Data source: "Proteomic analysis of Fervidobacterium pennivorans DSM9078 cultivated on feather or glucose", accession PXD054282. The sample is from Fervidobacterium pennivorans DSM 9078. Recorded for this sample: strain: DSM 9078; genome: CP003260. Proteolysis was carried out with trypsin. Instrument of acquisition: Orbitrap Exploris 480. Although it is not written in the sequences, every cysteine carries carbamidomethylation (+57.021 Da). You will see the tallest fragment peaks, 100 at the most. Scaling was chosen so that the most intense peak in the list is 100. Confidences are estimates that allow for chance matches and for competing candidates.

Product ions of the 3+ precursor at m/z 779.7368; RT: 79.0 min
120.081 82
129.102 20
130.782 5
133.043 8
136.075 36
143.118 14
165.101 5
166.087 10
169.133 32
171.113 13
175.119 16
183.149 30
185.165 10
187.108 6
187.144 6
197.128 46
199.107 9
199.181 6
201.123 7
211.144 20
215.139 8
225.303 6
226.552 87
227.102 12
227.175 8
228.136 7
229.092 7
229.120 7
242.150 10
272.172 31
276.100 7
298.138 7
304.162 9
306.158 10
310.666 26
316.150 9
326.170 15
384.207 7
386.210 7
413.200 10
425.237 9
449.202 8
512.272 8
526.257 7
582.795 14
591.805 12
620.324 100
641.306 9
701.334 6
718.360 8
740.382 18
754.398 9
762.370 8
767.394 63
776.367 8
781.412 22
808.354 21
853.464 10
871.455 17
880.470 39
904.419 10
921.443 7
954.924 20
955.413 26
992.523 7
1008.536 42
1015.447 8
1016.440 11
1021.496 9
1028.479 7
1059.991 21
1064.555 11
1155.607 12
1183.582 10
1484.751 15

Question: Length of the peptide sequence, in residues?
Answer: The peptide is 21 residues long.

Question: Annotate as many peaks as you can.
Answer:
120.08 imm(F)
143.12 int IG-CO
169.13 a2
171.11 int IG
175.12 y1
187.11 int SV
197.13 b2
201.12 int VE-CO
228.14 int IGG
229.09 int GGN
229.12 int VE
242.15 int QI
272.17 y2
298.14 int VES-H2O
310.67 y5++
316.15 int VES
326.17 int PVE
384.21 y6++
386.21 y3
413.20 int PVES
425.24 b4
512.27 b5
620.32 y5
740.38 b7
767.39 y6
853.46 b8
880.47 y7
1008.54 y8
1021.50 y18++
1155.61 y9
1484.75 y13

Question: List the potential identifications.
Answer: VPVESVEIGGNTFQIFPHNPR
Assignment confidence: firm, 99%
Lower-ranked matches: none in contention

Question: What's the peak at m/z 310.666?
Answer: The ion observed at m/z 310.666 is y5++. It represents the last 5 residues (PHNPR), charge 2+.